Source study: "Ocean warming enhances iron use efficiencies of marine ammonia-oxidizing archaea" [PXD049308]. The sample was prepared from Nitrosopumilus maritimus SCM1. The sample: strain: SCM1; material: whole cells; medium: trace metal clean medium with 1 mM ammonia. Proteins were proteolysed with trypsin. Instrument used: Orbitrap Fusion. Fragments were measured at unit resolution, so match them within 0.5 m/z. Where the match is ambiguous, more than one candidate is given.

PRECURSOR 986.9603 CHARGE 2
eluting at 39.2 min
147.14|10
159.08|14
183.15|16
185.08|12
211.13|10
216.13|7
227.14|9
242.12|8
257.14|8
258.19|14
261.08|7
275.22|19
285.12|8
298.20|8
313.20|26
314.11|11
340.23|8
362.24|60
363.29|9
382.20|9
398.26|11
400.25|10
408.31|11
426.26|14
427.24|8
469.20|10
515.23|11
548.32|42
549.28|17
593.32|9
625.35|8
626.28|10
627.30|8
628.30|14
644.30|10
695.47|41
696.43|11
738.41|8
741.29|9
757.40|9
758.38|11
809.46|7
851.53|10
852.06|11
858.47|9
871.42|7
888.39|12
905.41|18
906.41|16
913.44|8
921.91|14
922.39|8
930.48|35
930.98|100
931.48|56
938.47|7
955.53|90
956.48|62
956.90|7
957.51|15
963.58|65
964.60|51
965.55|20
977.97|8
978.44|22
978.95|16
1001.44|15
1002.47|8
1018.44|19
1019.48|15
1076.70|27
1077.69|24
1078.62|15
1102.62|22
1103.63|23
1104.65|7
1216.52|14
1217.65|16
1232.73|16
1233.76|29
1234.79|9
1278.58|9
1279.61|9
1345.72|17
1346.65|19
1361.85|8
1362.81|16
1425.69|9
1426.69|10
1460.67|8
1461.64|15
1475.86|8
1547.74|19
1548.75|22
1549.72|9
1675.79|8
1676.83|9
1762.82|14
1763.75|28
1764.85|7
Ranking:
* IPSGASDENFPYFWSQK | very strong
Elemental formula: C92H125N21O28
Calculated monoisotopic mass: 1971.9003 Da
Mass error: +2.9 ppm
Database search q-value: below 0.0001
Source protein: Blue (type 1) copper domain-containing protein (Nmar_0918, A9A2A3)
Residues: 30-46
Species: Nitrosopumilus maritimus
Order not shown by the fragments: G4-A5
Annotated peaks:
y1	147.14
imm. W	159.08
a2	183.15
b2	211.13
y2-NH3	258.19
y2	275.22
b3	298.20
y3	362.24
y3 M+1	363.29
a5	398.26
b5-H2O	408.31
b5	426.26
y4	548.32
y4 M+1	549.28
b7	628.30
y5	695.47
y5 M+1	696.43
b8	757.40
y6	858.47
b9	871.42
y16^2+	930.48
y7-NH3	938.47
y7	955.53
y7 M+1	956.48
prec-H2O^2+	977.97
b10-NH3	1001.44
b10-NH3 M+1	1002.47
b10	1018.44
b10 M+1	1019.48
y8	1102.62
y9	1216.52
b12	1278.58
y10	1345.72
b13	1425.69
y11	1460.67
y12	1547.74
y12 M+1	1548.75
y14	1675.79
y14 M+1	1676.83
y15	1762.82